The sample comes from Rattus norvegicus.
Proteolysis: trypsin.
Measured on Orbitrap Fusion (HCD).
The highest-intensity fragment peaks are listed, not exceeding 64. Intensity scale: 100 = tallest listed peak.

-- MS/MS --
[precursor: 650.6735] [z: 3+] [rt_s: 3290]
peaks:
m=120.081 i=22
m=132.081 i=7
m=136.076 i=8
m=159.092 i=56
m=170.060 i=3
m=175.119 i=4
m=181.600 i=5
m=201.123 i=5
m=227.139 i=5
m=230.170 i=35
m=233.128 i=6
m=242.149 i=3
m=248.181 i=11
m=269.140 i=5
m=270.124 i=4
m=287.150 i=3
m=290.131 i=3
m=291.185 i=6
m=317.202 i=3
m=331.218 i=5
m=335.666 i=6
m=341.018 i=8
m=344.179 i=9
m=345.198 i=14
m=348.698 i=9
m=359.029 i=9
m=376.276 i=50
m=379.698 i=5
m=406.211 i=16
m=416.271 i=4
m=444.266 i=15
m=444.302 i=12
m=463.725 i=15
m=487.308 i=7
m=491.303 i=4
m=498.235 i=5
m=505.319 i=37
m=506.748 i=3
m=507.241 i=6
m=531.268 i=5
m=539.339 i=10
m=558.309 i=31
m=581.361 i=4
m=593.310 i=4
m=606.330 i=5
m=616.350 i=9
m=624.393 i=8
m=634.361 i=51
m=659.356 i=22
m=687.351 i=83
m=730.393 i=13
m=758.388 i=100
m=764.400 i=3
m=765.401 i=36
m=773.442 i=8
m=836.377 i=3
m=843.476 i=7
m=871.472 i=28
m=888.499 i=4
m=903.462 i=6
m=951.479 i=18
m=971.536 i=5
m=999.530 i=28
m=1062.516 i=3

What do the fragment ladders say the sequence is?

Neutral mass 1948.999 Da (precursor m/z 650.6735, 3+).

Start at 19.018 (water plus a proton) and follow the y series from the C-terminus:
y1 376.276: +357.258 = K(+229.16)
y2 505.319: +129.043 = E
y3 634.361: +129.042 = E
y4 765.401: +131.040 = M
y5 951.479: +186.078 = W
Interval from the last y ion to the full peptide (MH+): 998.53 = residues not identified by this step

b ladder (N-terminus first), start = proton (1.007):
b1 345.198: +344.191 = D with the terminal +229.16
b2 444.266: +99.068 = V
b3 558.309: +114.043 = N
b4 687.351: +129.042 = E
b5 758.388: +71.037 = A
b6 871.472: +113.084 = L/I
b7 999.530: +128.058 = Q

With a calculated mass of 1948.997 Da, (tmt)-DVNEAIQWMEEK(tmt) is the matched peptide. These steps cannot tell L from I.

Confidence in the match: firm
Assignments: 159.09 = W immonium, 230.17 = tag ion, 242.15 = internal IQ, 317.20 = a1, 345.20 = b1, 376.28 = y1, 416.27 = a2, 444.27 = b2, 487.31 = y2-H2O, 505.32 = y2, 531.27 = y6-H2O 2+, 558.31 = b3, 616.35 = y3-H2O, 634.36 = y3, 659.36 = a4, 687.35 = b4, 730.39 = a5, 758.39 = b5, 765.40 = y4, 843.48 = a6, 871.47 = b6, 951.48 = y5, 971.54 = a7, 999.53 = b7, 1062.52 = y6-NH3